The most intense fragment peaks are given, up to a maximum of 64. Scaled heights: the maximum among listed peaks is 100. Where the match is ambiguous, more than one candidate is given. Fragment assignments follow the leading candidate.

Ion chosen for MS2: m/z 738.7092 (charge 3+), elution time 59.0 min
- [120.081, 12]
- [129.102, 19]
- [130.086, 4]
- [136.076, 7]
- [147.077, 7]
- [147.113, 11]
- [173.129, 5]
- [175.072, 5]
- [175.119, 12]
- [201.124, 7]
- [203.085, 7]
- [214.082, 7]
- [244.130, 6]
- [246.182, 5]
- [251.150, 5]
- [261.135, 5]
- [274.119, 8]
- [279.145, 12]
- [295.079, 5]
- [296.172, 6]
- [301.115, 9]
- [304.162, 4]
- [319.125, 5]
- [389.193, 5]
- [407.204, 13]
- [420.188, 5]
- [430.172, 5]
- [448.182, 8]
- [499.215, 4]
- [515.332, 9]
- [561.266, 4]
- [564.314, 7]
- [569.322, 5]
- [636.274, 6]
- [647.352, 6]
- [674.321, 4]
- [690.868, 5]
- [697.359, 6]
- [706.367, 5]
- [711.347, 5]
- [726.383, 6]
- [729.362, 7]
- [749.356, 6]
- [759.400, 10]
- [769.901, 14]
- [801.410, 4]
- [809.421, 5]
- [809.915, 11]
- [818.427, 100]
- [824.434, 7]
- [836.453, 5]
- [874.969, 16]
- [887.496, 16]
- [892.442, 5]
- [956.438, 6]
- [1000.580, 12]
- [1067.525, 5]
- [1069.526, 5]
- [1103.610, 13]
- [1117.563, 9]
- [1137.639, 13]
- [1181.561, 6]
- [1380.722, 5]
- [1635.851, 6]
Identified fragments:
imm. F 120.08
a2 147.08
b2 175.07
y1 175.12
b3-H2O 214.08
HL internal 251.15
b4-H2O 301.12
b4 319.13
b5-H2O 448.18
PSANE internal 499.22
y4 515.33
b6-H2O 561.27
y9 2+ 569.32
PSANEH internal 636.27
y11 2+ 690.87
y12 2+ 726.38
y6 759.40
y13 2+ 769.90
y14-H2O 2+ 809.42
y14-NH3 2+ 809.92
y14 2+ 818.43
y15 2+ 874.97
y7 887.50
y8 1000.58
y9 1137.64
y11 1380.72
y14 1635.85
Assignment: SSGSFLPSANEHLKEDLNLR
Confidence in the match: 99%
Lower-ranked matches: none found
Molecular formula: C95H152N28O33 | Mass error: -0.9 ppm | Explained intensity: 56% | Source protein: Glutaredoxin-3 (GLRX3, O76003) | Position in protein: 117-136 | Precursor neutral mass: 2213.106 Da | Residues whose order the peaks leave open: G3-S4, N10-E11, E15-D16, L17-L19

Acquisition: Sample source (organism): Homo sapiens. Sample conditions: clinical group: histologically normal; time: fetal; material: gut; extract: basic reversed-phase peptide fractionation; method: basic reversed-phase fractionation, LTQ Orbitrap Elite; fraction: 10. The peptide ions were fragmented by HCD.